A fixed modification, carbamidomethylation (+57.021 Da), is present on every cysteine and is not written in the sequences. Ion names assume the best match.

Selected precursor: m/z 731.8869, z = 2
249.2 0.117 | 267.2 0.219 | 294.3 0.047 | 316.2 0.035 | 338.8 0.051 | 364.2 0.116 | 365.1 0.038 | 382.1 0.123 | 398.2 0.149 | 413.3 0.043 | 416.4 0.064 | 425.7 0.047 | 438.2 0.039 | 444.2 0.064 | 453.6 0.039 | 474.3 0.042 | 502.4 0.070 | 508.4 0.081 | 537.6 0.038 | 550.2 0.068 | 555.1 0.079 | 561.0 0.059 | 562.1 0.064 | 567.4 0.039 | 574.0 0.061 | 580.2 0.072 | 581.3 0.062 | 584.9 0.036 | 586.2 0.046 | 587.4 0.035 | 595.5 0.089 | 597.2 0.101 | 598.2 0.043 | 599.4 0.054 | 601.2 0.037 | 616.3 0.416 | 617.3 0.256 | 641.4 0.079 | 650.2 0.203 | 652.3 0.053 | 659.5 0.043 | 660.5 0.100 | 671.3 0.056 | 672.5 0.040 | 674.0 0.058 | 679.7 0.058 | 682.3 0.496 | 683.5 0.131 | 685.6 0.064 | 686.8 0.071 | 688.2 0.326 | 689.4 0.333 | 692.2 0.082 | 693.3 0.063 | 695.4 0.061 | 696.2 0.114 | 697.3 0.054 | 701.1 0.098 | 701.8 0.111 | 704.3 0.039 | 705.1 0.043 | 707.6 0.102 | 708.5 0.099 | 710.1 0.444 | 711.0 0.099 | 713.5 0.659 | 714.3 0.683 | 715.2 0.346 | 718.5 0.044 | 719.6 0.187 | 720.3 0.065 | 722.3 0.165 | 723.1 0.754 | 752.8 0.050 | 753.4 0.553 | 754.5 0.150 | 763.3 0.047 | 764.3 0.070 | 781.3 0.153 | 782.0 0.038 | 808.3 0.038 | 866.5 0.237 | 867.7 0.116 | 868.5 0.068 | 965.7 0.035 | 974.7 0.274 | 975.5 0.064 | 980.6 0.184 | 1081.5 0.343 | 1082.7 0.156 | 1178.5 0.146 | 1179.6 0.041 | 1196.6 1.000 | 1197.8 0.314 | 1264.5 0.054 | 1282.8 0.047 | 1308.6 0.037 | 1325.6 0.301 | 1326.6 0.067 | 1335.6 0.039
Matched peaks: 294.3: y2 +LR(+6) | 508.4: y4 +TL | 595.5: y5 +S | 682.3: y6 +S | 753.4: y7 +A | 866.5: y8 +L | 980.6: y9 +N | 1081.5: y10 +T | 1196.6: y11 +D | 1325.6: y12 +E | 267.2: b2 +HE | 382.1: b3 +D | 597.2: b5 +TN | 710.1: b6 +L | 781.3: b7 +A | 1178.5: y11-H2O | 1308.6: y12-NH3 | 249.2: b2-H2O | 364.2: b3-H2O | 580.2: b5-NH3 | 692.2: b6-H2O | 763.3: b7-H2O | 764.3: b7-NH3 | 1264.5: b12-H2O | 723.1: parent-H2O++ | 365.1: b3-H2O isotope | 598.2: b5 isotope | 711.0: b6 isotope | 754.5: y7 isotope | 1082.7: y10 isotope | 1326.6: y12 isotope
Candidate: HEDTNLASSTLLR(+6)
Chance of being right: 50%
Competing matches: HEDTNLASSTILR(+6), 50%
These differ only by I and L, which have the same mass.
Measured neutral mass: 1461.759 Da

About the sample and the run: The sample was taken from Mus musculus. Experimental condition: strain: TtT/GF; material: cultured cells; silac mix: vehicle (light) and SB431542 TGFβ receptor I inhibitor (heavy); fraction: fraction 6. Digested with trypsin. The measurements were made on LTQ Orbitrap. Fragment m/z values are accurate only to about 0.5.